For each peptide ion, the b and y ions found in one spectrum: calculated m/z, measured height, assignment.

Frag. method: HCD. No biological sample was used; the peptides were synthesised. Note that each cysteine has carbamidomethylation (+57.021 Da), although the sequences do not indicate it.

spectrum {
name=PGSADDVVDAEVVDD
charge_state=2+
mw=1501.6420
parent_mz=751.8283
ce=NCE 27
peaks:
1) 134.045 [26%] (y1)
2) 249.072 [95%] (y2)
3) 348.140 [30%] (y3)
4) 428.178 [10%] (b5)
5) 447.209 [13%] (y4)
6) 642.273 [38%] (b7)
7) 741.341 [43%] (b8)
8) 856.368 [29%] (b9)
9) 927.405 [26%] (b10)
10) 1056.448 [100%] (b11)
11) 1155.516 [66%] (b12)
12) 1254.585 [17%] (b13)
}

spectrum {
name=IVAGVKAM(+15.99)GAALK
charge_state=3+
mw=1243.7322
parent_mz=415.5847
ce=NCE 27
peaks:
1) 147.113 [9%] (y1)
2) 213.160 [17%] (b2)
3) 260.197 [4%] (y2)
4) 284.197 [1%] (b3)
5) 331.234 [2%] (y3)
6) 341.218 [1%] (b4)
7) 403.234 [11%] (y8++)
8) 452.768 [4%] (y9++)
9) 459.293 [2%] (y5)
10) 481.279 [14%] (y10++)
11) 516.797 [100%] (y11++)
12) 566.331 [24%] (y12++)
13) 606.328 [3%] (y6)
14) 677.365 [12%] (y7)
15) 805.460 [7%] (y8)
16) 961.550 [1%] (y10)
}

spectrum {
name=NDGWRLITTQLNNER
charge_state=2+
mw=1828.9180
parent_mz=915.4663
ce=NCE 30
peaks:
1) 175.119 [9%] (y1)
2) 230.077 [2%] (b2)
3) 304.162 [1%] (y2)
4) 418.204 [1%] (y3)
5) 473.178 [1%] (b4)
6) 532.247 [2%] (y4)
7) 629.279 [3%] (b5)
8) 645.331 [1%] (y5)
9) 772.421 [1%] (y12++)
10) 773.390 [1%] (y6)
11) 800.931 [100%] (y13++)
12) 828.410 [1%] (b14++)
13) 855.447 [3%] (b7)
14) 858.445 [1%] (y14++)
15) 874.438 [2%] (y7)
16) 975.485 [6%] (y8)
17) 1088.569 [4%] (y9)
18) 1185.601 [1%] (b10)
19) 1201.654 [4%] (y10)
20) 1298.685 [2%] (b11)
21) 1526.771 [1%] (b13)
22) 1655.814 [2%] (b14)
}

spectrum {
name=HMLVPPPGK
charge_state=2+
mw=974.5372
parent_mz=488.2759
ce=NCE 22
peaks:
1) 147.113 [6%] (y1)
2) 269.107 [66%] (b2)
3) 289.660 [14%] (b5++)
4) 301.187 [16%] (y3)
5) 338.186 [7%] (b6++)
6) 382.191 [19%] (b3)
7) 398.240 [13%] (y4)
8) 481.259 [54%] (b4)
9) 495.293 [100%] (y5)
10) 578.312 [5%] (b5)
11) 594.361 [19%] (y6)
12) 675.365 [7%] (b6)
13) 707.445 [51%] (y7)
14) 829.439 [4%] (b8)
15) 838.486 [30%] (y8)
}

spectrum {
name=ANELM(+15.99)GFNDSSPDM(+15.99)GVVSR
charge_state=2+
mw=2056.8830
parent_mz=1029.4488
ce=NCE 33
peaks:
1) 175.119 [22%] (y1)
2) 186.087 [47%] (b2)
3) 262.151 [56%] (y2)
4) 315.130 [82%] (b3)
5) 361.219 [60%] (y3)
6) 428.214 [32%] (b4)
7) 460.288 [3%] (y4)
8) 517.309 [33%] (y5)
9) 575.249 [19%] (b5)
10) 632.271 [4%] (b6)
11) 664.345 [44%] (y6)
12) 779.372 [13%] (y7)
13) 872.387 [5%] (y16++)
14) 876.424 [100%] (y8)
15) 963.456 [47%] (y9)
16) 1050.488 [61%] (y10)
17) 1165.515 [41%] (y11)
18) 1279.558 [64%] (y12)
19) 1426.627 [15%] (y13)
20) 1483.648 [53%] (y14)
21) 1630.684 [10%] (y15)
}

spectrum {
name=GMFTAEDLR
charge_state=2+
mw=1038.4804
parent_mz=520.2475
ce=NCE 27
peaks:
1) 175.119 [7%] (y1)
2) 189.069 [33%] (b2)
3) 288.203 [43%] (y2)
4) 336.138 [14%] (b3)
5) 352.682 [4%] (y6++)
6) 403.230 [9%] (y3)
7) 426.217 [31%] (y7++)
8) 437.185 [8%] (b4)
9) 491.737 [1%] (y8++)
10) 508.222 [2%] (b5)
11) 532.273 [31%] (y4)
12) 603.310 [89%] (y5)
13) 637.265 [1%] (b6)
14) 704.357 [100%] (y6)
15) 851.426 [77%] (y7)
}

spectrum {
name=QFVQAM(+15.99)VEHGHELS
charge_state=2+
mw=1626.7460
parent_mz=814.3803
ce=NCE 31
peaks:
1) 106.050 [5%] (y1)
2) 110.071 [15%] (imm H)
3) 276.134 [100%] (b2)
4) 375.203 [79%] (b3)
5) 485.235 [35%] (y4)
6) 503.261 [8%] (b4)
7) 542.257 [32%] (y5)
8) 563.253 [10%] (y10++)
9) 627.283 [13%] (y11++)
10) 640.796 [8%] (b11++)
11) 676.817 [10%] (y12++)
12) 679.316 [56%] (y6)
13) 705.317 [16%] (b12++)
14) 721.334 [21%] (b6)
15) 750.351 [12%] (y13++)
16) 761.859 [7%] (b13++)
17) 808.358 [21%] (y7)
18) 907.427 [33%] (y8)
19) 949.445 [5%] (b8)
20) 1054.462 [26%] (y9)
21) 1086.504 [6%] (b9)
22) 1125.499 [59%] (y10)
23) 1253.558 [37%] (y11)
24) 1352.626 [31%] (y12)
}

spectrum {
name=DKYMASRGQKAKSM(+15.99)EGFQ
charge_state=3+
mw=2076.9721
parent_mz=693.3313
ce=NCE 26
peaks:
1) 147.076 [87%] (y1)
2) 244.129 [33%] (b2)
3) 294.145 [6%] (y2)
4) 407.193 [11%] (b3)
5) 583.293 [7%] (b10++)
6) 770.880 [20%] (y14++)
7) 836.401 [48%] (y15++)
8) 864.414 [8%] (b15++)
9) 892.925 [15%] (b16++)
10) 909.425 [16%] (b8)
11) 917.932 [100%] (y16++)
12) 966.459 [49%] (b17++)
13) 1041.503 [11%] (y9)
}